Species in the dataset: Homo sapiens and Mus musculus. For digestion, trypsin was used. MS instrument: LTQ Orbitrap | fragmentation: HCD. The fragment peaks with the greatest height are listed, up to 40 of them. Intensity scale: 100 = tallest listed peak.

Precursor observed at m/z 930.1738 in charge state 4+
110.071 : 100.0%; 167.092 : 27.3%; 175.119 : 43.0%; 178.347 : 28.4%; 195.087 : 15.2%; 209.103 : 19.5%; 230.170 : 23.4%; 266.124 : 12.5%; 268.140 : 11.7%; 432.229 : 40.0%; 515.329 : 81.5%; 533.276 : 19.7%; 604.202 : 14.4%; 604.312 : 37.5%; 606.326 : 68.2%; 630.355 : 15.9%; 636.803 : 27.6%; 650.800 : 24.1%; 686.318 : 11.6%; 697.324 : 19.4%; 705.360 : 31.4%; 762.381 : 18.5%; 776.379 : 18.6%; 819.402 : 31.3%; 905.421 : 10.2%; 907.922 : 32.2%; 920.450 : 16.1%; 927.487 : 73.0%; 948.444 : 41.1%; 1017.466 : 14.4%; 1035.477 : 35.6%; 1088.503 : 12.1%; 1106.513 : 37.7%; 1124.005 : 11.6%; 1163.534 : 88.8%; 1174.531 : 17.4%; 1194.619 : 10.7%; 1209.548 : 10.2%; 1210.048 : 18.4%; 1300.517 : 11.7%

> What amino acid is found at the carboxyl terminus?
Arginine, R.

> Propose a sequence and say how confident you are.
(tmt)-SDTATGGESAGHATSSQEPSGC(cam)SDQRPAEDLNIR, probability 99%

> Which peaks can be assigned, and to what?
y1 +R (175.12), y4 +LNI (515.33), y5 +D (630.36), y8 +PAE (927.49), y10^2 +QR (606.33), y16^2 (907.92), y22^2 (1209.55), b2 +(tmt)-SD (432.23), b3 +T (533.28), b4 +A (604.31), b5 +T (705.36), b6 +G (762.38), b7 +G (819.40), b8 +E (948.44), b9 +S (1035.48), b10 +A (1106.51), b11 +G (1163.53), b12^2 +H (650.80), b13^2 +A (686.32), y10-NH3 (1194.62), b9-H2O (1017.47), b10-H2O (1088.50), a8 (920.45), internal GH-CO (167.09), internal GH (195.09), internal HA (209.10), internal AGH (266.12), internal PSGC(cam)SD (604.20), immonium H (110.07), cleaved tag (230.17), y22^2 M+1 (1210.05)